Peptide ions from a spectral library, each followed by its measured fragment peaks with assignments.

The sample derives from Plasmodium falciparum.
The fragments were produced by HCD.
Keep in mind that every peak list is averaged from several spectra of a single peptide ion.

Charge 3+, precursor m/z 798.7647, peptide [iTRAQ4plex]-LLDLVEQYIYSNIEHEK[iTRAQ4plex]
110.071 138 immonium H
129.066 54
136.076 999 immonium Y
145.107 149 intact tag
145.113 59
159.092 52
173.516 113
175.108 80
175.119 120
183.149 130
184.073 164 internal SN-H2O
200.140 49 internal NI-CO
201.124 71 internal LD-CO
202.082 45 internal SN
211.010 49
211.144 76
212.103 75
213.160 41 internal LV
215.139 68 internal IE-CO
228.135 62 internal NI
228.184 48
229.119 111 internal LD
240.098 124 internal EQ-H2O
240.135 84
243.134 84 internal IE
249.160 89 internal YI-CO
258.109 147 internal EQ
258.195 97 b1
277.155 66 internal YI
279.163 116 y3(2+)
291.215 510 y1
340.187 60
342.203 73 internal LDL
349.733 73
357.178 66 internal VEQ
360.192 50
371.278 48 b2
402.248 73 y2-H2O
404.300 116
405.216 50 internal QYI
414.254 117
420.258 271 y2
487.308 117
500.764 94 y7(2+)
557.317 400 y3
559.815 110
567.789 89
582.295 112 y8(2+)
599.389 599 b4
615.328 76
639.331 70
668.350 119 y4-H2O
686.360 308 y4
696.345 41
698.457 579 b5
827.502 315 b6
844.526 100
913.487 144 y6
955.561 520 b7
1000.519 285 y7
1118.621 227 b8
1163.581 353 y8
1231.706 53 b9
1276.668 114 y9
Estimated probability: 99%

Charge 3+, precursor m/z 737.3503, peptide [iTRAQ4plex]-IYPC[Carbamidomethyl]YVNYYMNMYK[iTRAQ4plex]
110.071 179
130.065 85
136.076 516 immonium Y
145.109 253 intact tag
146.059 68
163.120 110
167.081 66
175.118 69
183.112 80
209.103 69
219.113 77
286.128 65
291.215 999 y1
301.200 70
351.723 178
378.247 82
387.243 81
388.233 82
388.268 72
404.300 169
405.258 142
412.229 72
421.255 87 b2
428.274 137
454.278 491 y2
471.305 66
498.736 102
499.312 128
500.291 80
507.249 500
516.292 86
518.343 82
535.339 86
551.332 104
555.842 75
557.227 175
563.793 91
572.317 89
585.321 220 y3
586.850 120
587.330 264
598.324 79
604.323 65
609.291 104
623.337 89
634.266 65 internal PC[Carbamidomethyl]YVN
645.352 119
662.324 233
670.310 125
671.837 81
678.338 152 b4
680.353 68
699.361 267 y4
702.442 80
761.404 149
782.972 66
783.394 95
806.450 99
808.414 124
813.405 66 a5
830.402 218 y5
841.403 186 b5
940.471 85 b6
993.466 67 y6
Estimated probability: 99%

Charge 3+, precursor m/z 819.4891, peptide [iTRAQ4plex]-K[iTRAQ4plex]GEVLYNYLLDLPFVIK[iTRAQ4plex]
110.071 35
136.076 373 immonium Y
145.108 44 intact tag
175.108 52
215.140 50
217.134 95 internal PF-CO
243.134 34
245.129 148 internal PF
250.119 41 internal YN-CO
277.155 48 internal LY
278.114 75 internal YN
291.216 343 y1
302.190 58 b3(2+)
337.727 38
342.203 69 internal EVL
344.198 136 internal PFV
351.724 102 b4(2+)
374.249 90 y5(2+)
391.198 48 internal LYN
394.269 46
404.300 361 y2
407.263 32
408.267 196 b5(2+)
443.244 32
475.800 53
489.798 251 b6(2+)
503.369 204 y3
532.823 57
545.818 102
546.320 136
546.820 999 b7(2+)
556.809 35
603.373 82 b3
605.841 61
613.352 35
614.354 231
627.348 59
627.852 61
628.352 579 b8(2+)
636.336 36
650.438 124 y4
657.370 55
662.383 74
670.897 34
684.894 143 b9(2+)
702.443 119 b4
745.485 42
747.491 765 y5
750.377 72
756.441 69
790.439 42 b11-NH3(2+)
798.950 210 b11(2+)
815.526 185 b5
860.576 123 y6
863.461 68
885.483 44
975.603 143 y7
978.590 101 b6
991.520 34
1013.542 79
1088.686 114 y8
1092.632 200 b7
1112.604 52
1255.696 54 b8
Estimated probability: 99%

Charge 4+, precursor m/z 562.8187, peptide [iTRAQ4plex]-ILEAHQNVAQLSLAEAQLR
110.071 213 immonium H
127.086 79
129.066 65
129.102 86
136.076 338
145.108 231 intact tag
155.081 60
157.133 60 internal LA-CO
158.092 68 y1-NH3
159.091 116
173.092 92 internal EA-CO
173.128 158 internal LS-CO
175.119 300 y1
183.113 60 internal LS-H2O
185.092 87
185.128 57 internal LA
197.128 135
200.103 106 internal AQ
201.087 128 internal EA
201.123 123 internal LS
212.103 192
213.087 293
225.123 57
228.183 72
230.113 131
242.149 56 internal QL
258.193 77 b1
270.108 74
271.176 76 y2-NH3
288.203 69 y2
291.215 732
311.135 55
311.171 55
340.714 53
354.711 61 b5(2+)
363.225 60
404.299 236
404.744 52
416.261 100 y3
418.741 247 b6(2+)
461.764 157
475.762 999 b7(2+)
487.299 518 y4
500.320 88 b3
502.786 64
511.299 334
525.296 872 b8(2+)
552.305 63 b9-NH3(2+)
560.815 680 b9(2+)
569.327 333
571.359 134 b4
598.331 66 y5-H2O
610.847 63
616.341 596 y5
624.845 584 b10(2+)
659.350 81
687.378 842 y6
708.421 93 b5
715.897 159 b12-H2O(2+)
716.396 224 b12-NH3(2+)
800.462 271 y7
887.494 172 y8
1049.589 57 b8
1120.624 81 b9
Estimated probability: 99%